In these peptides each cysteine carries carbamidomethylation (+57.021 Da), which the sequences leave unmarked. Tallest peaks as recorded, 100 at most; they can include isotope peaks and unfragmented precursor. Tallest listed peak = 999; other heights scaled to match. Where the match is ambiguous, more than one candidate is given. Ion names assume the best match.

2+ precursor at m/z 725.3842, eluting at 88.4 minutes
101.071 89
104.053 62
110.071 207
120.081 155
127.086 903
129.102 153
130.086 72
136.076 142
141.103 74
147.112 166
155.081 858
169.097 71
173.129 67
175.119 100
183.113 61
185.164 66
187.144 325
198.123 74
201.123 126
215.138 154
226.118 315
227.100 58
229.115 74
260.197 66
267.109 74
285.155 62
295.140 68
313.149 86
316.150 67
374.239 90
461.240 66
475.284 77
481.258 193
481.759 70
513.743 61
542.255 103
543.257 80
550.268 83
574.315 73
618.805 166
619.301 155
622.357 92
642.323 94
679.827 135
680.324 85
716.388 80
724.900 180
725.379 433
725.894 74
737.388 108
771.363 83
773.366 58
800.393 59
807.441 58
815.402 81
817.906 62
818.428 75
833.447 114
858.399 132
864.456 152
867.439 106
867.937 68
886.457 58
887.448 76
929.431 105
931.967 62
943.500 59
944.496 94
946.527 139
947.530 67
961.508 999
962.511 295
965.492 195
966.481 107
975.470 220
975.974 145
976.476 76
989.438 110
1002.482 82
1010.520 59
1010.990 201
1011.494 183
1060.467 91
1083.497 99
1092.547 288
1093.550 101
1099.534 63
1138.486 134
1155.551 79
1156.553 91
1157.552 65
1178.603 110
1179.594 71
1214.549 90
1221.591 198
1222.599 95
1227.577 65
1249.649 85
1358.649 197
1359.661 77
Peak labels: 101.071 -> immonium Q, 129.102 -> y1-H2O, 130.086 -> y1-NH3, 136.076 -> immonium Y, 147.112 -> y1, 173.129 -> a2, 183.113 -> b2-H2O, 201.123 -> b2, 461.240 -> y4, 574.315 -> y5, 725.379 -> precursor^2, 737.388 -> y6, 833.447 -> y7-NH3, 965.492 -> y8, 1178.603 -> y11, 1249.649 -> y12
Top candidate: LSAGGVDLYIDQAK, 0.90
Modified residues: none | Monoisotopic mass: 1448.7511 Da | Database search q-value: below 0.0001 | Observed mass: 1448.754 Da
Probable second peptide in the scan: GPASEVYLHEMPGGQFTNLK (3+), giving 155.081 -> b2, 226.118 -> b3, 260.197 -> y2, 313.149 -> b4, 374.239 -> y3, 475.284 -> y4, 622.357 -> y5, 864.456 -> y8, 961.508 -> y9, 1092.547 -> y10, 1214.549 -> b11, 1221.591 -> y11, 1358.649 -> y12

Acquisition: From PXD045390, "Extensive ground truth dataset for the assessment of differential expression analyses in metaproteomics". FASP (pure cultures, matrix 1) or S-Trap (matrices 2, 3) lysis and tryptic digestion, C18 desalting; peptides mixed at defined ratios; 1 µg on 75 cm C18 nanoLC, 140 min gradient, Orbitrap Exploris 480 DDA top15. Proteolysis: trypsin. MS instrument: Orbitrap Exploris 480 | fragmentation: HCD.